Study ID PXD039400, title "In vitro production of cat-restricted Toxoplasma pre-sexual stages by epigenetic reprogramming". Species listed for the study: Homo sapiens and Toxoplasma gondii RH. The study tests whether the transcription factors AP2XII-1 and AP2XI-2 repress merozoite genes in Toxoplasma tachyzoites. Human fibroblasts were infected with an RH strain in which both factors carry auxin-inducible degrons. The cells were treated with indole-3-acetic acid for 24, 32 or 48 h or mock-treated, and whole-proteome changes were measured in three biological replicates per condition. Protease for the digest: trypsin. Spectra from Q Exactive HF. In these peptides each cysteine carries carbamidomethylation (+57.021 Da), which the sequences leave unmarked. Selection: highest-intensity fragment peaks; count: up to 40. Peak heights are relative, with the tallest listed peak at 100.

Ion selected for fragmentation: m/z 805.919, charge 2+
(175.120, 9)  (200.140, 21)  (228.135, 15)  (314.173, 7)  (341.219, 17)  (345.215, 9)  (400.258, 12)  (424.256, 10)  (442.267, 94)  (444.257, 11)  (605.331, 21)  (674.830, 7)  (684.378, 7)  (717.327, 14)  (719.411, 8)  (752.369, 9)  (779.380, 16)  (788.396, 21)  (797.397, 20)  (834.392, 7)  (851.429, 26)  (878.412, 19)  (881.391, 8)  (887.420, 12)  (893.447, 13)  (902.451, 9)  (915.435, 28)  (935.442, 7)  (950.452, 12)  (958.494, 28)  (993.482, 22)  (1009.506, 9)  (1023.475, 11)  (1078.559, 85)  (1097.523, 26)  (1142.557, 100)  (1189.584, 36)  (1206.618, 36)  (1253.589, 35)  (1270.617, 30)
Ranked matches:
1) NLLQGGIYM[Oxidation]YPPTK | 99%
Modified residues: oxidation on M9; Intensity explained: 60%; Bond coverage: 8 of 13; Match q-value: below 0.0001; From protein: fructose-bisphosphatase (BN1205_004290, A0A0F7VES8); Residues: 285-298; Taxon: Toxoplasma gondii; Measured neutral mass: 1609.823 Da; Residues the ladder does not order: N1-L2, G5-I7, P12-K14
What each peak is:
- 345.215: y3+
- 442.267: y4+
- 605.331: y5+
- 752.369: y6+
- 915.435: y7+
- 1142.557: y10+
- 1270.617: y11+
- 228.135: b2+
- 341.219: b3+
- 424.256: y4-H2O+
- 851.429: y7-CH4SO+
- 1078.559: y10-CH4SO+
- 1206.618: y11-CH4SO+
- 1253.589: y11-NH3+
- 200.140: a2+